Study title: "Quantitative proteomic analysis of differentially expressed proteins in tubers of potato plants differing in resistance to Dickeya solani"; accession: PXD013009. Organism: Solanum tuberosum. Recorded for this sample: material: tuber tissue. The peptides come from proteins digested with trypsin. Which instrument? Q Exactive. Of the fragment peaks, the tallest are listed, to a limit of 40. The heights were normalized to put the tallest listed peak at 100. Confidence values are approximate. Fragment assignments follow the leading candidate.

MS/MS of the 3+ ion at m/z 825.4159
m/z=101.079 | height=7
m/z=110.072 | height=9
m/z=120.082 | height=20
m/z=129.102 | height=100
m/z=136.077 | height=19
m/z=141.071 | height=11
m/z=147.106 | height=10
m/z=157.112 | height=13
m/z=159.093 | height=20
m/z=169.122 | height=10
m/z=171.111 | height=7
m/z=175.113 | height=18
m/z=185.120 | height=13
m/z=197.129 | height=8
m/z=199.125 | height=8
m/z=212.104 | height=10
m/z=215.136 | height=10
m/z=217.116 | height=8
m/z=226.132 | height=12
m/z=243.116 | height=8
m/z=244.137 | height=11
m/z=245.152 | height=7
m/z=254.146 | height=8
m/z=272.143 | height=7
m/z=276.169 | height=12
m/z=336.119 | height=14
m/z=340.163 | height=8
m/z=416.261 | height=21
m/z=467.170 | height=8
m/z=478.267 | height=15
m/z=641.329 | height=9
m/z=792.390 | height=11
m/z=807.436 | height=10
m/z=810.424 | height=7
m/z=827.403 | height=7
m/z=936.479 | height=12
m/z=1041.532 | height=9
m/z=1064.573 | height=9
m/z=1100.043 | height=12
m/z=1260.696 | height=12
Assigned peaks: 416.26 (y4), 807.44 (y7 +YID), 936.48 (y8 +E), 1064.57 (y9 +K), 1260.70 (y11 +PV), 810.42 (y15++), 1100.04 (y20++), 276.17 (b2 +FK), 336.12 (internal-DGY), 120.08 (imm F), 136.08 (imm Y)
Candidate peptides:
#1 FKDGYMISSGQPVKEYIDAAVR (90%)
Modified residues: none
Error: -2.1 ppm
Cleavages seen: 7 of 21
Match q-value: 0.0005
Order not fixed by the main ion series: F1-K2, D3-I7, S8-Q11, P12-V13, Y16-D18, A19-R22